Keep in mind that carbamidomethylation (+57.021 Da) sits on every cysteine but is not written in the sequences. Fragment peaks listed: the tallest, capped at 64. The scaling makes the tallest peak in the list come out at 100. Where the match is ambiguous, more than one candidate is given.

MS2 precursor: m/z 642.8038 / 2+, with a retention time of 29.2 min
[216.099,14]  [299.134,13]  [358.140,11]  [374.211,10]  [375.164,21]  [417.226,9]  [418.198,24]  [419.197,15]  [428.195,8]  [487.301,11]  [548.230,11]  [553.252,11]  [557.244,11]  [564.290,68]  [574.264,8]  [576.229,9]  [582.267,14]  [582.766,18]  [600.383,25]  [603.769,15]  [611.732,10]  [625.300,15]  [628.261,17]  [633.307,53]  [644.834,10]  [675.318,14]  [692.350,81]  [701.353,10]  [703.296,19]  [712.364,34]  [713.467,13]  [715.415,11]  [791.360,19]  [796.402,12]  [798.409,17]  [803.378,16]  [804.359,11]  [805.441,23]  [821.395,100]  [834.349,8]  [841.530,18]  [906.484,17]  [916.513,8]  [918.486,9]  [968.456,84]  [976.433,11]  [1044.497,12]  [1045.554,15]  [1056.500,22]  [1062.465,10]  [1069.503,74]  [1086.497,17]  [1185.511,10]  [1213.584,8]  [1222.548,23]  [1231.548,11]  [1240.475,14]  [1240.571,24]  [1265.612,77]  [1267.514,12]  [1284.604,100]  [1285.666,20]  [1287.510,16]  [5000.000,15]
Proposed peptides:
- TNTFEQFNQR, very high
Chemical formula: C55H81N17O19 | Calculated mass: 1283.5895 Da | Explained intensity: 42% | Cleavages seen: 6 of 9 | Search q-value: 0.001 | Source protein: Ricin B lectin domain-containing protein (EDS130_LOCUS25591, A0A814WT69) | Residues: 146-155 | Stretches of unproven order: T1-N2, N8-R10
What each peak is:
* 216.099 = b2
* 299.134 = b3-H2O
* 417.226 = y3
* 564.290 = y4
* 576.229 = b5-NH3
* 675.318 = y5-NH3
* 692.350 = y5
* 703.296 = b6-H2O
* 803.378 = y6-H2O
* 804.359 = y6-NH3
* 821.395 = y6
* 968.456 = y7
* 1069.503 = y8
* 1284.604 = precursor

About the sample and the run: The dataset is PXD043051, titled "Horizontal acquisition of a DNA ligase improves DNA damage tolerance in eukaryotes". Material from Adineta vaga was analysed. Experimental condition: material: whole animal soluble protein extract. Enzyme used for proteolysis: trypsin. These spectra were measured on timsTOF Pro.